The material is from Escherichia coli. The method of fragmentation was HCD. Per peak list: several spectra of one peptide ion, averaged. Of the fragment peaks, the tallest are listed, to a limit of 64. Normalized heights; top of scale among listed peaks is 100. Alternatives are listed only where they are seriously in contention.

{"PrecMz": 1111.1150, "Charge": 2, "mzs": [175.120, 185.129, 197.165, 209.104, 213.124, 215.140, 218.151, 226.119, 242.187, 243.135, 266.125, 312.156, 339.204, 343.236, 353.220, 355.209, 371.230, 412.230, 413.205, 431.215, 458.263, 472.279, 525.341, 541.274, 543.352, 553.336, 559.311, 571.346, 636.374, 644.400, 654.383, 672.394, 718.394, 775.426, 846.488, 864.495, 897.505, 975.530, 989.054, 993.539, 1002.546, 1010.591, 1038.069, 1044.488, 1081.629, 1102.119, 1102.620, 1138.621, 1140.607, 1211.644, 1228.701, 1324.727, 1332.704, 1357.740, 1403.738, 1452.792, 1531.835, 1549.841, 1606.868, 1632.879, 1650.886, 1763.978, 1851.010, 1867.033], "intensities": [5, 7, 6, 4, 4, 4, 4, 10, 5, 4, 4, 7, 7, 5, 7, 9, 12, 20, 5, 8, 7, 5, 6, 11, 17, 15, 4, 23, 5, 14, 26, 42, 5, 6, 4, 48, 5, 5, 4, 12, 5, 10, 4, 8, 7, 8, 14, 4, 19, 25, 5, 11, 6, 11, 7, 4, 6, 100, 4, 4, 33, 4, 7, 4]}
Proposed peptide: KLESITPQLAFEPLLEGHAK
Chance of being right: 99%
Mods: none
Formula: C102H165N25O30
Calculated mass: 2220.2154 Da
Explained intensity: 84%
Cleavages seen: 16 of 19
Residues whose order the peaks leave open: K1-L2, P13-L15
Peak assignments: 218.151: y2, 355.209: y3, 412.230: y4, 541.274: y5, 864.495: y8, 993.539: y9, 1140.607: y10, 1211.644: y11, 1324.727: y12, 1452.792: y13, 1549.841: y14, 775.426: y14^2+, 1650.886: y15, 1763.978: y16, 1851.010: y17, 242.187: b2, 371.230: b3, 458.263: b4, 571.346: b5, 672.394: b6, 897.505: b8, 1010.591: b9, 1081.629: b10, 1228.701: b11, 1357.740: b12, 1867.033: b17, 1002.546: b18^2+, 1038.069: b19^2+, 846.488: y8-18, 975.530: y9-18, 1531.835: y14-18, 1632.879: y15-18, 353.220: b3-18, 553.336: b5-18, 343.236: a3, 543.352: a5, 644.400: a6, 1102.119: prec-18^2+, 185.129: internal LA, 209.104: internal HA, 215.140: internal IT, 226.119: internal PQ, 243.135: internal LE, 266.125: internal GHA, 339.204: internal PQL, 431.215: internal ESIT, 1102.620: prec-18^2+ isotope